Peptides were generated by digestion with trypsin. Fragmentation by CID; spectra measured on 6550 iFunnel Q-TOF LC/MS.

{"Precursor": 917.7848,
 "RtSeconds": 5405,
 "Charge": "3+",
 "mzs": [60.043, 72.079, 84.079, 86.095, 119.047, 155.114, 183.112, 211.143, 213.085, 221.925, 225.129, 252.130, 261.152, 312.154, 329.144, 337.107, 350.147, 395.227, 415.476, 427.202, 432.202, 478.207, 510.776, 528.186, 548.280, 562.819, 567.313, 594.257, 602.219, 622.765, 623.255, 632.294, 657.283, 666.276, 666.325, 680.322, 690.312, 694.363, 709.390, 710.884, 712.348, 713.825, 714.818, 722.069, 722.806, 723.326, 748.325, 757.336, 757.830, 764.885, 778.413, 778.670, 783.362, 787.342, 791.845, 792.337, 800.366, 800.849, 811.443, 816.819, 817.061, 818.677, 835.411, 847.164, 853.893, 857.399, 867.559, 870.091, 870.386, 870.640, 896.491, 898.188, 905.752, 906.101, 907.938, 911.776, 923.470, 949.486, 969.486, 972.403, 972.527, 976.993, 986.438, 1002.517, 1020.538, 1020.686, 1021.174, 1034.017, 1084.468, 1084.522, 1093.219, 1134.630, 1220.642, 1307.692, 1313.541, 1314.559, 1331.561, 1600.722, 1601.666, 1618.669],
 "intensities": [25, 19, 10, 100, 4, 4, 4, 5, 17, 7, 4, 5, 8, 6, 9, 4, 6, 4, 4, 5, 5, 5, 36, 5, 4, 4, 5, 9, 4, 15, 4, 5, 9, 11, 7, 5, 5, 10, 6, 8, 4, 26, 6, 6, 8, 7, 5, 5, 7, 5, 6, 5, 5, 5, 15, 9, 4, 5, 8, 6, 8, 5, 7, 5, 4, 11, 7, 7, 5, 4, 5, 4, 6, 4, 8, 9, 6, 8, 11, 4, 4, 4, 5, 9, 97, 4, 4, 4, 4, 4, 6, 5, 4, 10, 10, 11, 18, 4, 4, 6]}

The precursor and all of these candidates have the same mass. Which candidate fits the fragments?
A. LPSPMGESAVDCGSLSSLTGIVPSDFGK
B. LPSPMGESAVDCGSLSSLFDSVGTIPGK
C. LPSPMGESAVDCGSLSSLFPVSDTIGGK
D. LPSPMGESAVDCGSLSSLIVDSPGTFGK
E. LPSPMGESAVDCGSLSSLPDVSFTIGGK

Candidate E.

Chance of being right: 0.99
Fragment assignments: Imm-L/I = 86.095, y10 = 1020.538, y10²⁺ = 510.776, Imm-S = 60.043, Imm-V = 72.079, b14 = 1331.561, PD internal = 213.085, b10 = 969.486, y13 = 1307.692, b14-H2O = 1313.541, precursor-H2O³⁺ = 911.776, y10-H2O = 1002.517, y14²⁺ = 710.884, y3 = 261.152, PDV internal = 312.154, y9 = 923.470, y7 = 709.390, b9 = 870.386, y11²⁺ = 567.313, b2 = 211.143, y12 = 1220.642, b17-H2O = 1600.722, b4 = 395.227, b7 = 712.348, y20²⁺ = 976.993